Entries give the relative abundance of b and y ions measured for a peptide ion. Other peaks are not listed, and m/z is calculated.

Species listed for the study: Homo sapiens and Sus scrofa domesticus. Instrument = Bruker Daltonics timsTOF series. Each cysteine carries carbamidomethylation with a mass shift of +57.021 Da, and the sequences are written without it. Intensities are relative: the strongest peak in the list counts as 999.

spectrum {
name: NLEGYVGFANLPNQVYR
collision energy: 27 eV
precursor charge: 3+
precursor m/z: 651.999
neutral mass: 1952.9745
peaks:
- 388.71 (999) "y6++"
- 445.25 (93) "y7++"
- 733.35 (261) "b7"
- 776.40 (290) "y6"
- 1065.50 (411) "b10"
- 1278.66 (84) "y11"
}

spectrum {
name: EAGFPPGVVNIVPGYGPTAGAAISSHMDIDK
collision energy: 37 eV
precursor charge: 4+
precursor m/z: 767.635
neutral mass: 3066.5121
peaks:
- 375.22 (947) "y3"
- 502.23 (285) "b5"
- 656.30 (649) "b7"
- 755.37 (480) "b8"
- 757.37 (882) "y15++"
- 758.35 (999) "y6"
- 785.88 (623) "y16++"
- 854.44 (363) "b9"
- 895.92 (843) "y18++"
- 944.45 (934) "y19++"
- 968.48 (337) "b10"
- 1045.50 (169) "y9"
- 1081.57 (389) "b11"
- 1116.54 (661) "y10"
- 1461.21 (117) "b30++"
}

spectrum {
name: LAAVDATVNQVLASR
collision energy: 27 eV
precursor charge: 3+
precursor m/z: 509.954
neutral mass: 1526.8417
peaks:
- 256.17 (123) "b3"
- 333.19 (167) "y3"
- 355.23 (167) "b4"
- 446.27 (999) "y4"
- 470.26 (115) "b5"
- 541.30 (150) "b6"
- 545.34 (255) "y5"
- 642.35 (222) "b7"
- 673.40 (126) "y6"
- 741.41 (131) "b8"
- 787.44 (260) "y7"
- 886.51 (63) "y8"
- 983.52 (101) "b10"
- 987.56 (101) "y9"
- 1173.62 (25) "y11"
}

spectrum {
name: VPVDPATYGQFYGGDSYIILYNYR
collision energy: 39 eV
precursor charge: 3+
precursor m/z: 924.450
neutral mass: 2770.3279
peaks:
- 411.22 (726) "b4"
- 452.23 (798) "y3"
- 579.31 (280) "b6"
- 615.29 (999) "y4"
- 680.36 (439) "b7"
- 728.37 (676) "y5"
- 841.46 (510) "y6"
- 843.42 (345) "b8"
- 954.54 (532) "y7"
- 1028.50 (151) "b10"
- 1117.60 (158) "y8"
- 1175.57 (359) "b11"
- 1204.64 (316) "y9"
- 1338.64 (460) "b12"
- 1395.66 (402) "b13"
- 1433.71 (230) "y12"
- 1596.77 (331) "y13"
}

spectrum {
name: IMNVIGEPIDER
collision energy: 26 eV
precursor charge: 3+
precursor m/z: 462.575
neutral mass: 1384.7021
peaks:
- 245.13 (337) "b2"
- 304.16 (319) "y2"
- 315.17 (745) "y5++"
- 359.17 (443) "b3"
- 419.19 (999) "y3"
- 458.24 (431) "b4"
- 532.27 (473) "y4"
- 628.35 (189) "b6"
- 629.33 (857) "y5"
- 757.39 (65) "b7"
- 815.39 (349) "y7"
- 928.47 (260) "y8"
}

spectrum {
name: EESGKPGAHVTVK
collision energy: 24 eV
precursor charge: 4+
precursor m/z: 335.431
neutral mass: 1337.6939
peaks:
- 246.18 (470) "y2"
- 266.12 (999) "b5++"
- 347.23 (919) "y3"
- 404.74 (929) "y8++"
- 446.30 (559) "y4"
- 583.36 (639) "y5"
- 654.39 (500) "y6"
- 711.41 (689) "y7"
- 808.47 (470) "y8"
}

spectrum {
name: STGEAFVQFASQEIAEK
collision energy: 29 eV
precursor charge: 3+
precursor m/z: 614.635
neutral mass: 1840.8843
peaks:
- 347.19 (544) "y3"
- 359.19 (676) "y6++"
- 375.15 (749) "b4"
- 446.19 (881) "b5"
- 511.76 (970) "y9++"
- 575.79 (837) "y10++"
- 589.32 (867) "y5"
- 593.26 (647) "b6"
- 692.33 (544) "b7"
- 717.38 (999) "y6"
- 804.41 (793) "y7"
- 820.38 (867) "b8"
- 875.45 (823) "y8"
- 1022.52 (735) "y9"
- 1038.49 (455) "b10"
- 1150.57 (705) "y10"
- 1596.79 (132) "y14"
}

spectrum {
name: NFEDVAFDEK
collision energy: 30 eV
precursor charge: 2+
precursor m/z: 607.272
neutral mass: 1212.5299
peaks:
- 262.12 (414) "b2"
- 276.16 (373) "y2"
- 391.16 (321) "b3"
- 391.18 (388) "y3"
- 506.19 (424) "b4"
- 538.25 (305) "y4"
- 609.29 (709) "y5"
- 676.29 (186) "b6"
- 708.36 (590) "y6"
- 823.36 (171) "b7"
- 823.38 (579) "y7"
- 952.43 (999) "y8"
- 1099.49 (104) "y9"
}

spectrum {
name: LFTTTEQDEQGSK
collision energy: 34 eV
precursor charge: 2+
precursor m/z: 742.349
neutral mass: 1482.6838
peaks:
- 234.14 (915) "y2"
- 261.16 (759) "b2"
- 362.21 (698) "b3"
- 419.22 (879) "y4"
- 548.27 (385) "y5"
- 564.30 (638) "b5"
- 663.29 (891) "y6"
- 693.35 (132) "b6"
- 791.35 (674) "y7"
- 821.40 (481) "b7"
- 920.40 (831) "y8"
- 936.43 (470) "b8"
- 1021.44 (277) "y9"
- 1122.49 (999) "y10"
- 1223.54 (734) "y11"
}

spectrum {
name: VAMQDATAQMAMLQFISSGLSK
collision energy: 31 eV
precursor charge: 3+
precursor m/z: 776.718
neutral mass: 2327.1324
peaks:
- 347.23 (368) "y3"
- 404.25 (578) "y4"
- 419.74 (868) "y8++"
- 430.21 (403) "b4"
- 483.77 (999) "y9++"
- 491.28 (902) "y5"
- 545.24 (403) "b5"
- 578.31 (324) "y6"
- 605.83 (421) "y11++"
- 616.28 (640) "b6"
- 691.40 (868) "y7"
- 717.32 (429) "b7"
- 770.90 (569) "y14++"
- 788.36 (166) "b8"
- 838.47 (587) "y8"
- 892.46 (683) "y17++"
- 916.42 (438) "b9"
- 966.53 (569) "y9"
- 1047.46 (79) "b10"
- 1079.61 (902) "y10"
- 1118.50 (175) "b11"
- 1210.65 (193) "y11"
- 1249.54 (166) "b12"
- 1362.62 (315) "b13"
- 1412.73 (482) "y13"
}

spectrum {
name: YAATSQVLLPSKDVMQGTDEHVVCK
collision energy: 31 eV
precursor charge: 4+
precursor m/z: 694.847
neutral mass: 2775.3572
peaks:
- 235.11 (276) "b2"
- 306.14 (957) "b3"
- 622.28 (308) "b6"
- 866.90 (680) "y15++"
- 886.41 (999) "y7"
- 915.43 (861) "y16++"
- 1044.48 (478) "y9"
- 1078.05 (584) "y19++"
- 1172.54 (648) "y10"
}

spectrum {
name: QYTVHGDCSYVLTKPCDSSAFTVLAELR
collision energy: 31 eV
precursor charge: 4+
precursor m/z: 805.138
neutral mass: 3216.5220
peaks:
- 292.13 (472) "b2"
- 417.25 (652) "y3"
- 474.78 (368) "y8++"
- 488.28 (999) "y4"
- 524.71 (472) "b9++"
- 601.37 (930) "y5"
- 606.24 (520) "b10++"
- 700.44 (597) "y6"
- 712.32 (270) "b12++"
- 762.84 (333) "b13++"
- 783.39 (361) "y14++"
- 801.35 (291) "b7"
- 801.48 (555) "y7"
- 897.96 (659) "y16++"
- 948.55 (264) "y8"
- 954.50 (62) "y17++"
- 1012.95 (298) "b17++"
- 1048.42 (506) "b9"
- 1056.46 (381) "b18++"
- 1135.50 (583) "b20++"
- 1193.65 (69) "y11"
- 1209.03 (333) "b21++"
- 1259.55 (409) "b22++"
}

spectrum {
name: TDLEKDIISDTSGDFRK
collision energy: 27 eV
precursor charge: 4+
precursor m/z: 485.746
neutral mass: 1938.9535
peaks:
- 330.17 (680) "b3"
- 405.71 (474) "y7++"
- 450.28 (999) "y3"
- 459.21 (258) "b4"
- 464.75 (379) "b8++"
- 506.74 (637) "y9++"
- 565.31 (388) "y4"
- 622.33 (525) "y5"
- 702.33 (413) "b6"
- 709.36 (500) "y6"
- 810.41 (258) "y7"
- 815.41 (500) "b7"
- 1012.47 (327) "y9"
- 1125.55 (388) "y10"
}